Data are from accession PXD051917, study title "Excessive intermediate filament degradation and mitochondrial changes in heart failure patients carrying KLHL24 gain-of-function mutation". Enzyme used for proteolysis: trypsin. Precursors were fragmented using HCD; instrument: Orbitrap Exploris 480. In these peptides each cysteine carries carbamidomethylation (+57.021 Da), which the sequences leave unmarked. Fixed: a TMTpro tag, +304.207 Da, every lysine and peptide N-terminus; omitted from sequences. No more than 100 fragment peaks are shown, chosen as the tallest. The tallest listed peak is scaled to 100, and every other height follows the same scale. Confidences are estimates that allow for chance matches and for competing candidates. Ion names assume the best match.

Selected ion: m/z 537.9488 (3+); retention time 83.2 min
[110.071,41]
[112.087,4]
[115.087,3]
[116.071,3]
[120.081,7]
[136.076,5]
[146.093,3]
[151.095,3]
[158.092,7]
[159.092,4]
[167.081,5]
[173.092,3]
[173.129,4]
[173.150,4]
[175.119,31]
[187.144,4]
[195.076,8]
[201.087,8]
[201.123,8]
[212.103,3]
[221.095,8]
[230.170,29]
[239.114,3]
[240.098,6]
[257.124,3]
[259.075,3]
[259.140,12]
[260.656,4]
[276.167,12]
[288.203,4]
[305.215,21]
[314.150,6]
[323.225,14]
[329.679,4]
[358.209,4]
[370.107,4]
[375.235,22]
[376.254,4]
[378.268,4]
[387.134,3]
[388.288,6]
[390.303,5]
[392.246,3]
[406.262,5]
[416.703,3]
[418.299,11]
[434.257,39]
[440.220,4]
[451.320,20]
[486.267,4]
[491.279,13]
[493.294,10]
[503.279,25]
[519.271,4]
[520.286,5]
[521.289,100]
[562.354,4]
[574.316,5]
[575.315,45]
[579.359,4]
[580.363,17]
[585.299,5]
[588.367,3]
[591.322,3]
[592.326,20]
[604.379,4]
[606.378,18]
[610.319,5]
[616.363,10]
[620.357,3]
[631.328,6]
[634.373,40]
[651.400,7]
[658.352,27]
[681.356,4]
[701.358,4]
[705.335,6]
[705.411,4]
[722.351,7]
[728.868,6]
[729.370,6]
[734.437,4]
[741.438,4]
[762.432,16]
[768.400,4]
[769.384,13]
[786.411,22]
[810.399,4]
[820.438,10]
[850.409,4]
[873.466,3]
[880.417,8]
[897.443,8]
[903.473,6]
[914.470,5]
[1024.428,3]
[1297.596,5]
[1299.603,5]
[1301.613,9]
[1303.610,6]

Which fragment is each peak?
y1 = 175.119 | y2 = 276.167 | y3 = 375.235 | y5 = 575.315 | y6 = 722.351 | y7 = 850.409 | b1 = 434.257 | b2 = 521.289 | b3 = 634.373 | b4 = 762.432 | y1-NH3 = 158.092 | y2-NH3 = 259.140 | y3-NH3 = 358.209 | y4-H2O = 486.267 | y6-CH4SO = 658.352 | y7-CH4SO = 786.411 | y7-H2O^2 = 416.703 | y8-CH4SO = 914.470 | b2-H2O = 503.279 | b3-H2O = 616.363 | b5-NH3 = 873.466 | a1 = 406.262 | a2 = 493.294 | a3 = 606.378 | a4 = 734.437 | int. AE-CO = 173.092 | int. SL-CO = 173.129 | int. AE = 201.087 | int. SL = 201.123 | int. QQ = 257.124 | imm R-NH3 = 112.087 | intact tag = 305.215

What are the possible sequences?
ESLQQM[+15.9949]AEVTR
Posterior probability: 99%

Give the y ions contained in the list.
y1, y2, y3, y5, y6 and y7.